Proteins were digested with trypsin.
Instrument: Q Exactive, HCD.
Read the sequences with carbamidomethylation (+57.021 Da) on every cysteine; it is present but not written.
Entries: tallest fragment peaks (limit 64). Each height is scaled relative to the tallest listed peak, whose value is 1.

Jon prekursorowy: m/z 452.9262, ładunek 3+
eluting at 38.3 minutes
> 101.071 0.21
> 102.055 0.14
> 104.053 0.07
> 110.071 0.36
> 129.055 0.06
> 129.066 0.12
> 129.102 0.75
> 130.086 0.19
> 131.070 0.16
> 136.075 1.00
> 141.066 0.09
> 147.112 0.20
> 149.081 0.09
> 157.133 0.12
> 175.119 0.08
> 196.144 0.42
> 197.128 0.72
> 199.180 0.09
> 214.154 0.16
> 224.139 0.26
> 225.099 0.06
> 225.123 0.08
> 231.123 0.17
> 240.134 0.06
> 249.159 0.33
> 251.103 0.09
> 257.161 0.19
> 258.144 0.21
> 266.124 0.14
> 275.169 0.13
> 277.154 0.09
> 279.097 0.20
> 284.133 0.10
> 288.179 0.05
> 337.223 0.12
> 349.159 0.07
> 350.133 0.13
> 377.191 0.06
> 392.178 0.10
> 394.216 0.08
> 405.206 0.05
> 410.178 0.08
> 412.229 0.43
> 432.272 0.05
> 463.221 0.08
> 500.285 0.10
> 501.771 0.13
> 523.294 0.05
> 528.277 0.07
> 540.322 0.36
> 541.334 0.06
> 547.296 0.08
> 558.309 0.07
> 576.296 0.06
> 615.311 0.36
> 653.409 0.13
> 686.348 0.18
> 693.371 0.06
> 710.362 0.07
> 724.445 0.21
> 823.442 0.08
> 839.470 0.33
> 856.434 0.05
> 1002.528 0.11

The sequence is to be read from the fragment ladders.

Taking the precursor at m/z 452.9262 with its charge of 3+, we get a neutral mass of 1355.757 Da.

y series, read from the C-terminus, beginning at water plus a proton (19.018):
y1 147.112: +128.094 = K
y2 275.169: +128.057 = Q
y3 412.229: +137.060 = H
y4 540.322: +128.093 = K
y5 653.409: +113.087 = L/I
y6 724.445: +71.036 = A
y7 839.470: +115.025 = D
y8 1002.528: +163.058 = Y
Remainder from the last y ion to MH+: 354.24 = a gap of unknown composition

What the steps support is <gap 354.24>YDALKHQK; they leave the rest open. Any L could be I.

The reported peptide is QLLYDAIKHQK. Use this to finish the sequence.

QLL accounts for the 354.24 gap (calc. 354.227).
Peptide mass: 1355.756 Da (calculated).

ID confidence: near certain, 99%
Fragment matches:
a1 101.071
immonium H 110.071
y1-H2O 129.102
y1-NH3 130.086
immonium Y 136.075
y1 147.112
a2 214.154
b2-H2O 224.139
b2-NH3 225.123
int LY-CO 249.159
int YD-CO 251.103
y2-H2O 257.161
y2-NH3 258.144
int HQ 266.124
y2 275.169
int LY 277.154
int YD 279.097
b3-H2O 337.223
int YDA 350.133
int LYD 392.178
y3-H2O 394.216
y3 412.229
b4-H2O 500.285
y8^2+ 501.771
y4-NH3 523.294
y4 540.322
y9^2+ 558.309
b5-H2O 615.311
y5 653.409
b6-H2O 686.348
y6 724.445
y7 839.470
y8 1002.528